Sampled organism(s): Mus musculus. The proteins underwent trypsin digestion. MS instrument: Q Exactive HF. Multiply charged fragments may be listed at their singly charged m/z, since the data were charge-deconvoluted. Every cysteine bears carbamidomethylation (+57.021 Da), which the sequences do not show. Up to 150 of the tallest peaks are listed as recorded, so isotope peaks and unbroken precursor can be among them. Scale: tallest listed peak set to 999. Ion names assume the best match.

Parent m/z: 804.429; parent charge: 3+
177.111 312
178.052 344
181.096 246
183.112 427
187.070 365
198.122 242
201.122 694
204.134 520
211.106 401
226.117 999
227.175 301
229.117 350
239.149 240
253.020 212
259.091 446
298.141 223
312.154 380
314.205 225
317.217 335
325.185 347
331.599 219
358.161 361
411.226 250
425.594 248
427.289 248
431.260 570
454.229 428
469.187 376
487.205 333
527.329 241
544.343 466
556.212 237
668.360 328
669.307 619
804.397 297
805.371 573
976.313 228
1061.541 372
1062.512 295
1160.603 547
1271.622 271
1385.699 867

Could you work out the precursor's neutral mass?
Subtract 1.00728 from the m/z and multiply the result by 3: 2410.265 Da.

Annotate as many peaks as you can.
204.13 is y_2 +GK, 317.22 is y_3 +L, 431.26 is y_4 +N, 544.34 is y_5 +L, 1061.54 is y_9, 1160.60 is y_10 +V, 1385.70 is y_12 +PQ, 229.12 is b_2 +EV, 358.16 is b_3 +E, 487.21 is b_4 +E, 527.33 is y_5-NH3, 1271.62 is y_11-NH3, 211.11 is b_2-H2O, 469.19 is b_4-H2O, 669.31 is b_6-H2O, 201.12 is a_2, 198.12 is int(PQ-CO), 226.12 is int(PQ), 227.18 is int(LL), 259.09 is int(EE), 314.21 is int(ISL), 325.19 is int(PQV), 427.29 is int(ISLL), 454.23 is int(PQVE)

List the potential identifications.
- EVEEISLLLPQVEECVLNLGK: 99%

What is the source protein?
Nucleolar protein 56 (Nop56, Q9D6Z1), residues 21 to 41.

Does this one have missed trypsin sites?
No site was missed.

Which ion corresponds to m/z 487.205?
m/z 487.205 = b_4; the first 4 residues (EVEE), charge 1+.

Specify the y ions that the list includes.
y2, y3, y4, y5, y9, y10 and y12.